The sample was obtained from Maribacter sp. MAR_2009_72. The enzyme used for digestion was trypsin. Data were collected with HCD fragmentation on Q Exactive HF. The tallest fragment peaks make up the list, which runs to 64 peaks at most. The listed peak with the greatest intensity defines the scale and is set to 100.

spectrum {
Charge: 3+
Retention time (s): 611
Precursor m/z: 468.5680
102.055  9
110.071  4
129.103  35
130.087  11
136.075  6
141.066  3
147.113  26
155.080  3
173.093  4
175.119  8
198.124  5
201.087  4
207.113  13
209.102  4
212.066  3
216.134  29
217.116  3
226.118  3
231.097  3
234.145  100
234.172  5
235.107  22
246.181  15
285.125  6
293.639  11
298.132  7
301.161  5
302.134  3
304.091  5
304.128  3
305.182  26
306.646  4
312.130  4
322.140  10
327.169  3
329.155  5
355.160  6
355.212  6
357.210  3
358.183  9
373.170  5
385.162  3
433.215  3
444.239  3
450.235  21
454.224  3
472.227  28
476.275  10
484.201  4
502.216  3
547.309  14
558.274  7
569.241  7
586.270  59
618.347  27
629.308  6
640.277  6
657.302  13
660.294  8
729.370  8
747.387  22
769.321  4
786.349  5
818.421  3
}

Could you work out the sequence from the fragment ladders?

The 3+ precursor at m/z 468.5680 corresponds to a neutral mass of 1402.682 Da.

From the C-terminus, the y series, with water plus one proton (19.018) as its origin:
y1 147.113: +128.095 = K
y2 246.181: +99.068 = V
y4 476.275: +230.094 = maybe E + T, or M + V; order not shown
y5 547.309: +71.034 = A
y6 618.347: +71.038 = A
y7 747.387: +129.040 = E
y8 818.421: +71.034 = A
Taking the last y ion from MH+ leaves 585.27 = an unresolved gap

Start at 1.007 (a proton) and follow the b series from the N-terminus:
b? 301.161: +300.154 = an unresolved gap
b? 358.183: +57.022 = G
b? 472.227: +114.044 = N
b? 586.270: +114.043 = N
b? 657.302: +71.032 = A
b? 786.349: +129.047 = E

Sequence with mass gaps: <300.154>GNNAEAA<230.094>VK.

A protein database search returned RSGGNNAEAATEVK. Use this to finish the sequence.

300.154 Da is RSG, whose residues add up to 300.155.
230.094 Da is TE, whose residues add up to 230.090.
Whole peptide: calculated 1402.680 Da, measured 1402.682.

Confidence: 99%
Marked peaks: 102.06 immonium E, 129.10 y1-H2O, 130.09 y1-NH3, 147.11 y1, 155.08 int(AT-H2O), 173.09 int(AT), 201.09 int(AE), 231.10 int(TE), 246.18 y2, 285.13 b6-NH3 2+, 293.64 b6 2+, 301.16 b3, 302.13 int(ATE), 329.16 b7 2+, 357.21 y3-H2O, 358.18 b4, 373.17 int(EAAT), 385.16 b8-NH3 2+, 472.23 b5, 476.28 y4, 547.31 y5, 558.27 a6, 569.24 b6-NH3, 586.27 b6, 618.35 y6, 629.31 a7, 640.28 b7-NH3, 657.30 b7, 747.39 y7, 769.32 b8-NH3, 786.35 b8, 818.42 y8